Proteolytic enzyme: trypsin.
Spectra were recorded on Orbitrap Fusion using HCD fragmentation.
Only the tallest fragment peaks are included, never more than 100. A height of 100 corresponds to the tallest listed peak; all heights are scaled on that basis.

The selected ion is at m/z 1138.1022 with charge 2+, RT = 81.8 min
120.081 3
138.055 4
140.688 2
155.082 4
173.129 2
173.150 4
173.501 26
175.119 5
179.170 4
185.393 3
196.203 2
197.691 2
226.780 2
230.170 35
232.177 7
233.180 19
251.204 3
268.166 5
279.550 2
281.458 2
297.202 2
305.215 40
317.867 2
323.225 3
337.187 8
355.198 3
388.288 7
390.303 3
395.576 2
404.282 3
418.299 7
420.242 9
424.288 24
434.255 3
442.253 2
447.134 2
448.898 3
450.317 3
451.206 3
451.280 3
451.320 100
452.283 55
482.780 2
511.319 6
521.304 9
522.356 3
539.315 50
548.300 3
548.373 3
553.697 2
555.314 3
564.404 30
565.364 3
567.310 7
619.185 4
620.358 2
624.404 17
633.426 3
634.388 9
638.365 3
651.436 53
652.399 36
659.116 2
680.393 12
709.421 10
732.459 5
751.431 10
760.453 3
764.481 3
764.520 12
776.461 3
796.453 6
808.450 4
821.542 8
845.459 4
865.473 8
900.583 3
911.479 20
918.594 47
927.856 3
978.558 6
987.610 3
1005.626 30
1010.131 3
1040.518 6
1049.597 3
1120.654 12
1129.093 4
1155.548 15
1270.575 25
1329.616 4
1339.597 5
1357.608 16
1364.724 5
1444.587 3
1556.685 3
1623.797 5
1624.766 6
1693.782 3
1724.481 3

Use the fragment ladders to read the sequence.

The neutral mass is 2274.190 Da for the 2+ precursor at m/z 1138.1022.

y series read C-terminus first; origin at water plus a proton (19.018):
y1 451.320: +432.302 = K(+304.21)
y2 564.404: +113.084 = L/I
y3 651.436: +87.032 = S
y4 764.520: +113.084 = L/I
y5 821.542: +57.022 = G
y6 918.594: +97.052 = P
y7 1005.626: +87.032 = S
y8 1120.654: +115.028 = D
y10 1364.724: +244.070 = possibly D + E, or M(+15.99) + P
y(n) 1623.797: +259.073 = a stretch of undetermined residues
Spacing between the final y ion and MH+: 651.40 = a stretch of undetermined residues

For the b series, read from the N-terminus and start from a proton (1.007):
b1 452.283: +451.276 = F with the terminal +304.21
b2 539.315: +87.032 = S
b3 652.399: +113.084 = L/I
b4 709.421: +57.022 = G
b5 796.453: +87.032 = S
b6 911.479: +115.026 = D
b7 1040.518: +129.039 = E
b8 1155.548: +115.030 = D
b9 1270.575: +115.027 = D
b10 1357.608: +87.033 = S
b(n) 1624.766: +267.158 = a stretch of undetermined residues
Beyond the last b ion, up to the whole peptide (MH+, less water): 632.42 = a stretch of undetermined residues

[TMTpro]-FSIGSDEDDSPGLSIK[TMTpro], calculated mass 2274.188 Da, is the peptide that was matched. Caveat: nothing in these steps tells L from I.

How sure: very high
Peak identities: 451.320 -> y_1; 564.404 -> y_2; 651.436 -> y_3; 764.520 -> y_4; 821.542 -> y_5; 918.594 -> y_6; 1005.626 -> y_7; 1120.654 -> y_8; 1364.724 -> y_10; 1623.797 -> y_13; 452.283 -> b_1; 539.315 -> b_2; 652.399 -> b_3; 709.421 -> b_4; 796.453 -> b_5; 911.479 -> b_6; 1040.518 -> b_7; 1155.548 -> b_8; 1270.575 -> b_9; 1357.608 -> b_10; 1624.766 -> b_13; 633.426 -> y_3-H2O; 900.583 -> y_6-H2O; 987.610 -> y_7-H2O; 521.304 -> b_2-H2O; 634.388 -> b_3-H2O; 1339.597 -> b_10-H2O; 1693.782 -> b_14-H2O; 424.288 -> a_1; 511.319 -> a_2; 624.404 -> a_3; 1329.616 -> a_10; 1129.093 -> prec-H2O++; 155.082 -> internal PG; 268.166 -> internal PGL; 355.198 -> internal SPGL; 447.134 -> internal SDED; 120.081 -> imm F; 305.215 -> whole tag